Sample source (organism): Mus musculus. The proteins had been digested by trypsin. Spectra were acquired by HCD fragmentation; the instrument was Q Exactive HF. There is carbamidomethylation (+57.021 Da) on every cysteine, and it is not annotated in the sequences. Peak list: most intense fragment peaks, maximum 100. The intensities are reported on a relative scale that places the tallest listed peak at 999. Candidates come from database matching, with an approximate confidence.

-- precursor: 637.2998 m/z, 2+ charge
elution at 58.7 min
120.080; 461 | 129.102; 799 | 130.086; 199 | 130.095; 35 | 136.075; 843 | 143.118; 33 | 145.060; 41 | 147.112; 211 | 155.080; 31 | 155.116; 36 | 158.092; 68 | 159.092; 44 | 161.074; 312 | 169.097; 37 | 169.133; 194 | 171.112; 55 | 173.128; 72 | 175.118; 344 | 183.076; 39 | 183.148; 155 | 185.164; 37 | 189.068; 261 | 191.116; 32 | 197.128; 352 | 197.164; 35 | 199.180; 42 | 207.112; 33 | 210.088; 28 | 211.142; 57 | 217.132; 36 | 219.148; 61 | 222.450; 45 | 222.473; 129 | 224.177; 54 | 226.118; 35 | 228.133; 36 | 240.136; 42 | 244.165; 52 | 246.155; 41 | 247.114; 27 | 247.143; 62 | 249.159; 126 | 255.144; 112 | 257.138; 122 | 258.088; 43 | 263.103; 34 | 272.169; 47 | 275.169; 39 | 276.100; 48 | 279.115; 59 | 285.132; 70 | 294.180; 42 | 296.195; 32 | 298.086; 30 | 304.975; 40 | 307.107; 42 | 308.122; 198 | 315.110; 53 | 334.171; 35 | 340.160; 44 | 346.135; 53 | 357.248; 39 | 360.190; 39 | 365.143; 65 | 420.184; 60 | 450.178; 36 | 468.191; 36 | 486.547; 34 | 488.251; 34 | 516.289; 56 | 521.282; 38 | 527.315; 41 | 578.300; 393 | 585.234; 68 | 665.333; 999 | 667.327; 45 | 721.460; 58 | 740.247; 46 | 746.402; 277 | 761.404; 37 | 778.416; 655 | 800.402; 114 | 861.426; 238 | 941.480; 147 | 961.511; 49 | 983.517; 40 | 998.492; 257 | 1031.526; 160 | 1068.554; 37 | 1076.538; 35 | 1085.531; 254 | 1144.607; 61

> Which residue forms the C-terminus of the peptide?
Residue: arginine (R).

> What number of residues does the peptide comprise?
Length: 12 residues.

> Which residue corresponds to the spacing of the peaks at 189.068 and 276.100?
The distance between the peaks is 87.032, which fits the residue mass of serine (S), 87.032.

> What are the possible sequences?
{"GMSGYLSGFQAR": "confident, 99%"}

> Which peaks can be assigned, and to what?
m/z 120.080: imm F
m/z 136.075: imm Y
m/z 145.060: int(SG)
m/z 158.092: y1-NH3+
m/z 161.074: a2+
m/z 175.118: y1+
m/z 189.068: b2+
m/z 246.155: y2+
m/z 258.088: b3-H2O+
m/z 276.100: b3+
m/z 308.122: int(SGY)
m/z 315.110: b4-H2O+
m/z 334.171: int(GYL)
m/z 420.184: int(SGFQ)
m/z 521.282: y4+
m/z 578.300: y5+
m/z 665.333: y6+
m/z 778.416: y7+
m/z 941.480: y8+
m/z 998.492: y9+
m/z 1085.531: y10+

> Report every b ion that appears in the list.
b2 and b3.